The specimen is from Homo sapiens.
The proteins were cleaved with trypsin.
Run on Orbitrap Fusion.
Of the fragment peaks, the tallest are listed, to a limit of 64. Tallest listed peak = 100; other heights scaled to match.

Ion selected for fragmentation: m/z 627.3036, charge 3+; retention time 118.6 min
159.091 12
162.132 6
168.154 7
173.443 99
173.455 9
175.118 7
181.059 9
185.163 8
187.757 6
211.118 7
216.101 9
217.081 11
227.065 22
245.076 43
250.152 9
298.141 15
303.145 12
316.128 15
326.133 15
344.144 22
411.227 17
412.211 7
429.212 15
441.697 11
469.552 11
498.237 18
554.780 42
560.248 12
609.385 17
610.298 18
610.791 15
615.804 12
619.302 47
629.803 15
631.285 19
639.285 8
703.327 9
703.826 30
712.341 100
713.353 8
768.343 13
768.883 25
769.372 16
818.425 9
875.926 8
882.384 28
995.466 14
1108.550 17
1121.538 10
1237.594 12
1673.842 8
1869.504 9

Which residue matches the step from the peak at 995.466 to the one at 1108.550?
Peak-to-peak difference 113.084; matches leucine or isoleucine (L/I), residue mass 113.084.

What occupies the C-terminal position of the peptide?
F (phenylalanine).

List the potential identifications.
  EDVIWELLNHAQEHF, secure, 99%

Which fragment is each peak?
303.145: y2
560.248: y4
631.285: y5
768.343: y6
882.384: y7
441.697: y7 2+
995.466: y8
498.237: y8 2+
1108.550: y9
554.780: y9 2+
1237.594: y10
619.302: y10 2+
712.341: y11 2+
768.883: y12 2+
818.425: y13 2+
875.926: y14 2+
245.076: b2
344.144: b3
610.298: y10-H2O 2+
610.791: y10-NH3 2+
703.826: y11-NH3 2+
227.065: b2-H2O
326.133: b3-H2O
217.081: a2
316.128: int. WE
429.212: int. IWE
159.091: immonium W